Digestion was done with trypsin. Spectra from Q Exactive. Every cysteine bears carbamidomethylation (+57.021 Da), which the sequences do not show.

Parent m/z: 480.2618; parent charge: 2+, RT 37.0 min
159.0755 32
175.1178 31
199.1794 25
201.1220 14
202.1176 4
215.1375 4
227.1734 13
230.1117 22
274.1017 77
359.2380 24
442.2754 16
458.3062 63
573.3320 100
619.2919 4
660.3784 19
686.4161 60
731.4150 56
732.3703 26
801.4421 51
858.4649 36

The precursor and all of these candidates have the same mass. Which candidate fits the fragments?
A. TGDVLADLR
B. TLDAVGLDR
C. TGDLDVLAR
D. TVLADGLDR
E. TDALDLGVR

C fits best.

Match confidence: confident
Assigned peaks:
m/z 175.1178: y1+
m/z 359.2380: y3+
m/z 458.3062: y4+
m/z 573.3320: y5+
m/z 686.4161: y6+
m/z 801.4421: y7+
m/z 858.4649: y8+
m/z 159.0755: b2+
m/z 274.1017: b3+